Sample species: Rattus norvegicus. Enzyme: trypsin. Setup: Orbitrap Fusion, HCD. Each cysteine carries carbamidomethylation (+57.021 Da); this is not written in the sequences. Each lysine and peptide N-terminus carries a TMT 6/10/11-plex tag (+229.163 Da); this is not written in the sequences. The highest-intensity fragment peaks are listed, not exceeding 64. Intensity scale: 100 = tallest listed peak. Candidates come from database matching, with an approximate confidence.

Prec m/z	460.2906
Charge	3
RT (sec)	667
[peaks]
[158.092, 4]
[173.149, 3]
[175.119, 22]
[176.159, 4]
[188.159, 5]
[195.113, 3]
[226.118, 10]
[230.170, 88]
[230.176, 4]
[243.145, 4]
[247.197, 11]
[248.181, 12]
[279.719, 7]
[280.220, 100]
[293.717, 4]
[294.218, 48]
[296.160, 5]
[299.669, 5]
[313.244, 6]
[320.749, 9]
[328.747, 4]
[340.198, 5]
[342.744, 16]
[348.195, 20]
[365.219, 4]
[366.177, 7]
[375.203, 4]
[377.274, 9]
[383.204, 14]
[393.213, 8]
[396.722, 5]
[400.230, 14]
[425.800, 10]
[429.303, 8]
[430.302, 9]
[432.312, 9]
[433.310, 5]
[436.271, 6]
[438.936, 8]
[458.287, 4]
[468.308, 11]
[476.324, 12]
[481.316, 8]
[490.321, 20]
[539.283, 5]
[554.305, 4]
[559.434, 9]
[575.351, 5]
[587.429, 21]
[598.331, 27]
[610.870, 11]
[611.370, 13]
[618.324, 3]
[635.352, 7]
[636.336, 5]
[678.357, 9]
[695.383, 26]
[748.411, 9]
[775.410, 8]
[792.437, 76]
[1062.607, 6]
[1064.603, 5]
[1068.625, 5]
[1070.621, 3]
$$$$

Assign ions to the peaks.
158.092 = y1-NH3, 175.119 = y1, 195.113 = int PP, 226.118 = int PQ, 230.170 = cleaved tag, 294.218 = b1²⁺, 296.160 = int PPT, 299.669 = y5²⁺, 342.744 = b2²⁺, 348.195 = y6²⁺, 383.204 = y3-NH3, 393.213 = int PPPT, 396.722 = y7²⁺, 400.230 = y3, 481.316 = b5-H2O²⁺, 490.321 = b5²⁺, 559.434 = a1, 587.429 = b1, 598.331 = y5, 618.324 = int PPPTPQ, 678.357 = y6-NH3, 695.383 = y6, 775.410 = y7-NH3, 792.437 = y7

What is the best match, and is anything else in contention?
KPPPTPQR
ID confidence: 99%
Other possibilities: none

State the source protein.
Ras association (RalGDS/AF-6) and pleckstrin homology domains 1 (Raph1, A0A8I6A272), residues 1037 to 1044 (not unique: other genes encoding it, 1).

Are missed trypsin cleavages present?
No.

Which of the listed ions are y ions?
y1, y3, y5, y6 and y7.